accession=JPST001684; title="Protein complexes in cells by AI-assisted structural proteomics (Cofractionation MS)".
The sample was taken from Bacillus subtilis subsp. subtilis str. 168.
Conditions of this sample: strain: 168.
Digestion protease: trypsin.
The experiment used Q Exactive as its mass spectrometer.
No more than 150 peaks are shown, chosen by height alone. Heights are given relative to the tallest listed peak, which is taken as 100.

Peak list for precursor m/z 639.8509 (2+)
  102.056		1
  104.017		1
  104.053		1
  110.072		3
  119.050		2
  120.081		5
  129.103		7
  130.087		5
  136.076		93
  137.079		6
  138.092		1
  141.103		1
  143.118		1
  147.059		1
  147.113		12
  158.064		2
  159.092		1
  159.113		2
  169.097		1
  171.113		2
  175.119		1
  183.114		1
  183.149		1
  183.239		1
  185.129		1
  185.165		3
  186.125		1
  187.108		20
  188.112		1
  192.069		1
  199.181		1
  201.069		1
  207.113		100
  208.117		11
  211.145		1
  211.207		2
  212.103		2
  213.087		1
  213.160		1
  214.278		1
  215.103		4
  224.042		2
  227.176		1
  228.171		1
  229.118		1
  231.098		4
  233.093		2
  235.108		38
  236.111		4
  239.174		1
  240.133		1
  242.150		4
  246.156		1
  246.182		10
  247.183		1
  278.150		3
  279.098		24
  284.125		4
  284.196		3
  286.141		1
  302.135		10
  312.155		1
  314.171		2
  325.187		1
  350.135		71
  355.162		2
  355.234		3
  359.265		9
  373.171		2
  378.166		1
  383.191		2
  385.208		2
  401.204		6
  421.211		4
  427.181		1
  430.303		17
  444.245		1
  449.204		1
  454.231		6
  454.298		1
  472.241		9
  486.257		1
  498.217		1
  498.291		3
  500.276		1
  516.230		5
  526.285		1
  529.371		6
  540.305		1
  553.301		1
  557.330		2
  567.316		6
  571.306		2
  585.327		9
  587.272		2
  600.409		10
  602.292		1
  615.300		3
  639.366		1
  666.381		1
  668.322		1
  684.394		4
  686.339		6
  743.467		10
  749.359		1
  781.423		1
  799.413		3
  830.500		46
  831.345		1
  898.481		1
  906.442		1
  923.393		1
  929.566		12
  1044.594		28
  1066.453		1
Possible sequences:
#1 AYDVSE[Methyl]AVALVK, probability 0.90
Precursor error: +0.4 ppm
Matched intensity: 83%
Cleavages seen: 10 of 11
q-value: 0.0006
Source protein: Large ribosomal subunit protein uL1 (rplA, Q06797)
Location: 20-31
Taxon: Bacillus subtilis
Order taken from the database: A1-Y2
Assignments: 129.10 [y1-18] | 130.09 [y1-17] | 136.08 [immonium Y] | 137.08 [immonium Y iso1] | 143.12 [AV-28 internal] | 147.11 [y1] | 159.11 [VS-28 internal] | 169.10 [VS-18 internal] | 171.11 [AV internal] | 185.13 [AL internal] | 185.17 [LV-28 internal] | 187.11 [VS internal] | 188.11 [VS internal iso1] | 207.11 [a2] | 208.12 [a2 iso1] | 213.09 [SE[Methyl]-18 internal] | 213.16 [LV internal] | 215.10 [DV internal] | 228.17 [y2-18] | 231.10 [SE[Methyl] internal] | 235.11 [b2] | 236.11 [b2 iso1] | 242.15 [AVA internal] | 246.18 [y2] | 247.18 [y2 iso1] | 279.10 [YD internal] | 284.13 [DVS-18 internal] | 284.20 [VAL internal] | 302.14 [DVS internal] | 314.17 [E[Methyl]AV internal] | 350.14 [b3] | 355.23 [AVAL internal] | 359.27 [y3] | 378.17 [YDV internal] | 385.21 [E[Methyl]AVA internal] | 401.20 [VSE[Methyl]A internal] | 421.21 [a4] | 430.30 [y4] | 449.20 [b4] | 529.37 [y5] | 600.41 [y6] | 743.47 [y7] | 830.50 [y8] | 929.57 [y9] | 1044.59 [y10]